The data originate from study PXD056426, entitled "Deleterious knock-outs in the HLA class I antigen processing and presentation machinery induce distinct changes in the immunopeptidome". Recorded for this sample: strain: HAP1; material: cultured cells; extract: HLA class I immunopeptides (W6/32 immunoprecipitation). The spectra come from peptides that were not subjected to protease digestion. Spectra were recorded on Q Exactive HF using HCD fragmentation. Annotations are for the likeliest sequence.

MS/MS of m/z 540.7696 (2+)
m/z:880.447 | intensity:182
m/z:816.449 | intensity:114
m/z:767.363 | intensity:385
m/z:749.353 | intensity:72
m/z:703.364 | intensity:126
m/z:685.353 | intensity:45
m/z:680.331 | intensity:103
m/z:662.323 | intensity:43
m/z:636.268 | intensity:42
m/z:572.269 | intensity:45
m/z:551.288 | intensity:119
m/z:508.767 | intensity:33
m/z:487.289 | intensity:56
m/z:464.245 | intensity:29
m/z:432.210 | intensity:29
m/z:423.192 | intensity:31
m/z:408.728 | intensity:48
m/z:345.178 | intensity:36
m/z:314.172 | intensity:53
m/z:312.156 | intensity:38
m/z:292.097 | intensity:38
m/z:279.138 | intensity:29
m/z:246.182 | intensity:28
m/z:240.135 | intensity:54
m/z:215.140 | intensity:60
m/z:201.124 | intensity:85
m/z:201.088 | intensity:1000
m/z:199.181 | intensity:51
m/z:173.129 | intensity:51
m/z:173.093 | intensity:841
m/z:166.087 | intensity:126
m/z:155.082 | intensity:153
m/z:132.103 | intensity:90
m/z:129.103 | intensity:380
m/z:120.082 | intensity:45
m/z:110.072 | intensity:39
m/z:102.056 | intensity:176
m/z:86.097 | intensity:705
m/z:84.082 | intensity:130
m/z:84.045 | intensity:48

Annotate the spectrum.
y1 = 132.10, y2 = 279.14, y4 = 423.19, y5 = 551.29, y6 = 680.33, y7 = 767.36, y8 = 880.45, b2 = 201.09, b3 = 314.17, y2-CH4SO = 215.14, y5-CH4SO = 487.29, y6-H2O = 662.32, y7-CH4SO = 703.36, y7-H2O = 749.35, y8-CH4SO = 816.45, y8-NH3++ = 432.21, a2 = 173.09, precursor-CH4SO++ = 508.77, internal LS-CO = 173.13, internal LS = 201.12, internal SGM[+15.9949] = 292.10, internal SEK = 345.18, Imm-E-H2O = 84.05, Imm-K-NH3 = 84.08, Imm-L/I = 86.10, Imm-E = 102.06

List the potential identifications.
AELSEKSGM[+15.9949]L
Conf.: 99%

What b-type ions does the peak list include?
b2 and b3.

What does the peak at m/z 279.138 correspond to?
m/z 279.138 = y2; the last 2 residues (ML), charge 1+.

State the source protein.
Nucleoprotein TPR (TPR, P12270), residues 1312 to 1321.

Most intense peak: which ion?
m/z 201.088 = b2; the first 2 residues (AE), charge 1+.